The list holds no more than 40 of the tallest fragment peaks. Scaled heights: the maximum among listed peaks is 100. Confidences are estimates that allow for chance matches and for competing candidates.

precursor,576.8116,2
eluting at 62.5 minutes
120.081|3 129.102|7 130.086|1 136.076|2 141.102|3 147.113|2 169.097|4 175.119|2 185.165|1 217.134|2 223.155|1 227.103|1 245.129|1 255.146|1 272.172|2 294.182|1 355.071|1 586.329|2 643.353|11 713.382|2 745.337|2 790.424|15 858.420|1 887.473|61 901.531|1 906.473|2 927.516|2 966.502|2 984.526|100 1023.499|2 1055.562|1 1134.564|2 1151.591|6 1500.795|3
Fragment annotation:
175.12  y1
272.17  y2
586.33  y5
643.35  y6
790.42  y7
887.47  y8
984.53  y9
1055.56  y10
169.10  b2
255.15  y2-NH3
141.10  a2
217.13  PF-CO internal
245.13  PF internal
120.08  imm F
Best hit: PAPPFGSNIPR
Assignment confidence: 99%
Could also be: -
Modifications: none
Theoretical neutral mass: 1151.6087 Da
Precursor error: -0.1 ppm
Intensity explained: 83%
Bond coverage: 8 of 10
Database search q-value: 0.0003
Precursor neutral mass: 1151.609 Da

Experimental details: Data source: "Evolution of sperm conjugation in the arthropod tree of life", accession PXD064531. Sample conditions: organism: Cuerna striata; material: spermatostyles (pooled from several males); extract: SDS-PAGE gel slice, in-gel tryptic digest; fraction: gel slice 2. Digestion was done with trypsin. The mass spectrometer used for acquisition was Orbitrap Fusion Lumos.